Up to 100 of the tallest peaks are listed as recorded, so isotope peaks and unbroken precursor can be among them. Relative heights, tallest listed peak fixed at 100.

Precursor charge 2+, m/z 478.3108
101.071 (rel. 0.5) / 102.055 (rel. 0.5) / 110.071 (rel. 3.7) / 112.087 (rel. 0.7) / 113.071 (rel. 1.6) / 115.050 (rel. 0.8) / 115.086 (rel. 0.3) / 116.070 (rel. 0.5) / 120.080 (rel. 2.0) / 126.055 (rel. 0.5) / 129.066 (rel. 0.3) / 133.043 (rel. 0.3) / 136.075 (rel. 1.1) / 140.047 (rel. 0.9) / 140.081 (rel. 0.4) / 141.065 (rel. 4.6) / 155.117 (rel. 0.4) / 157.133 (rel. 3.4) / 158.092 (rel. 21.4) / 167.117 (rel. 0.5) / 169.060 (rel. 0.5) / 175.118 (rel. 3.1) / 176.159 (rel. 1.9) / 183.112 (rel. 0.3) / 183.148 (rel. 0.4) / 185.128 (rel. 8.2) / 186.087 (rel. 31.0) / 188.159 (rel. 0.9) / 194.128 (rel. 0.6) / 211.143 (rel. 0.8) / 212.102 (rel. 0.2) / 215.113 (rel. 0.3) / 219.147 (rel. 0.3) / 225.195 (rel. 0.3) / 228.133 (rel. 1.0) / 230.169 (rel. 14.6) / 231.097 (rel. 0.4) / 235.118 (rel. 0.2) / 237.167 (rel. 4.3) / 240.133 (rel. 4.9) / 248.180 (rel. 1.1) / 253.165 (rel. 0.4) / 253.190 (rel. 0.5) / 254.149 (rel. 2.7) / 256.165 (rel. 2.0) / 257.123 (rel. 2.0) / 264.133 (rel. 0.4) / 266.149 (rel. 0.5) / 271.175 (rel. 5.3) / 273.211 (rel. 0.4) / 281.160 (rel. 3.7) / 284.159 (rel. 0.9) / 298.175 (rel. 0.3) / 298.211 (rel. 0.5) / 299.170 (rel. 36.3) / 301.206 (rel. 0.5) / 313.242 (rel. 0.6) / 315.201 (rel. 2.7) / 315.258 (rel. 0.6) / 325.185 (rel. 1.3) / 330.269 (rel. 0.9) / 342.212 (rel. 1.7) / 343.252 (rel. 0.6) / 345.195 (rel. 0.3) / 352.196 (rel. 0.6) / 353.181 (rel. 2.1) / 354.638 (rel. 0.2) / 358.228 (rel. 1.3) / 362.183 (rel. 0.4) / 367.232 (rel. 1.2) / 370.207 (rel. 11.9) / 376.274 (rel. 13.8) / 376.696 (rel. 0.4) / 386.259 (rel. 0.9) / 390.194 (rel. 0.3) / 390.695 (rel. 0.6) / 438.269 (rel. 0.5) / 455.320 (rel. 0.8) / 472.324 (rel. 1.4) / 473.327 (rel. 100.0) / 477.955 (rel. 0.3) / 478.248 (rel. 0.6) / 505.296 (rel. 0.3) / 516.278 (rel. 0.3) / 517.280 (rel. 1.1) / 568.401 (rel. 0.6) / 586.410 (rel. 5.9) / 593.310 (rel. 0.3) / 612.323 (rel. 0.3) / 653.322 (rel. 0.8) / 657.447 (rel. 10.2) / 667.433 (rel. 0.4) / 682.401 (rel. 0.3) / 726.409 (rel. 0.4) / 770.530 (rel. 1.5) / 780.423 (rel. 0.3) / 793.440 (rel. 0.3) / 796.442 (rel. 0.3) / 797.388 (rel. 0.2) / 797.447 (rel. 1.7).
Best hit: NAIAIPK[+229.1629], 98%
Chemical formula: C41[13C]4H79N10[15N]O11
Mass error: +0.6 ppm
Share of listed intensity explained: 80%
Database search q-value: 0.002
Measured neutral mass: 954.607 Da
Residues the ladder does not order: N1-A2
Assigned peaks: y1 +K[+229.1629] = 376.274 | y2 +P = 473.327 | y3 +I = 586.410 | y4 +A = 657.447 | y5 +I = 770.530 | b2 +NA = 186.087 | b3 +I = 299.170 | b4 +A = 370.207 | y2-H2O = 455.320 | y3-H2O = 568.401 | b2-NH3 = 169.060 | b3-H2O = 281.160 | b4-H2O = 352.196 | b4-NH3 = 353.181 | a2 = 158.092 | a3 = 271.175 | a4 = 342.212 | internal-AI-CO = 157.133 | internal-IP-CO = 183.148 | internal-AI = 185.128 | internal-IP = 211.143 | internal-AIA = 256.165 | internal-IAI = 298.211 | cleaved tag = 230.169

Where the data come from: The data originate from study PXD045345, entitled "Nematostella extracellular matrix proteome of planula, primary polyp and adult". Source organism: Nematostella vectensis. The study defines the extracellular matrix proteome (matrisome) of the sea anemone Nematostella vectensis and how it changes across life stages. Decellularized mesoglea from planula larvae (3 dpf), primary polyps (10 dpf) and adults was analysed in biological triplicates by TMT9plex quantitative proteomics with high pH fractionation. Proteins were digested with trypsin. MS used: Q Exactive.